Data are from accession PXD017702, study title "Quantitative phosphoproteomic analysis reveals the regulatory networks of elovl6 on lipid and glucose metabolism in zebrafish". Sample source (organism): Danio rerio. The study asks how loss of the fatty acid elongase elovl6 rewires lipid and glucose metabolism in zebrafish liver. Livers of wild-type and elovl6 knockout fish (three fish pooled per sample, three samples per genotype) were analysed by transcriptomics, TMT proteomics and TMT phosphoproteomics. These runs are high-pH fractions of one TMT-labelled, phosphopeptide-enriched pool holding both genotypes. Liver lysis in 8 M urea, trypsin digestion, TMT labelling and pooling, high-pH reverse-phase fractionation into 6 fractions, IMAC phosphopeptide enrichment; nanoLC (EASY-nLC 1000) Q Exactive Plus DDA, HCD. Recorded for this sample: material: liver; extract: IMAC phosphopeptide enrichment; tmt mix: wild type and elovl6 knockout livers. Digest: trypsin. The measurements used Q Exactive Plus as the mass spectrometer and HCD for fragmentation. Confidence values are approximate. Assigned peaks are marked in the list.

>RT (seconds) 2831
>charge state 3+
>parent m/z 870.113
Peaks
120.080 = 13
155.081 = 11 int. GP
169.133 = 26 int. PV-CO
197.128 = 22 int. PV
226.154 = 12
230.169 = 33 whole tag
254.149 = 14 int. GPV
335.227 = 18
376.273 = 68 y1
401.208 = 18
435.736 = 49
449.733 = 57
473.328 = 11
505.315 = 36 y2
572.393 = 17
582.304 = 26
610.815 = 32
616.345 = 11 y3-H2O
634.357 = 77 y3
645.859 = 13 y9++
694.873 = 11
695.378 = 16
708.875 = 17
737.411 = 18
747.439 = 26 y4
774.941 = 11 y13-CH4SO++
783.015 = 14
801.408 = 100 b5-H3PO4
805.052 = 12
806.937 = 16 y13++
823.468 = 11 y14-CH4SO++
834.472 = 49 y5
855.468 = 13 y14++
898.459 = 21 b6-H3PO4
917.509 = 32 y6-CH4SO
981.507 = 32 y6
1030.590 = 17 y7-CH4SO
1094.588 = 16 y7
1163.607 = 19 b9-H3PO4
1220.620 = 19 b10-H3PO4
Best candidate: (+229.16)-QM(+15.99)NLS(+79.97)PPPAGPVIM(+15.99)SIEEK(+229.16)
Confidence in the match: 0.99
Modifications: a TMT 6/10/11-plex tag on the N-terminus, oxidation on M2, phosphorylation on S5, oxidation on M14 and a TMT 6/10/11-plex tag on K19 | Elemental formula: C105[13C]8H189N24[15N]2O37PS2 | Neutral mass: 2607.317 Da | Stretches of unproven order: Q1-S5, P7-G10, P11-V12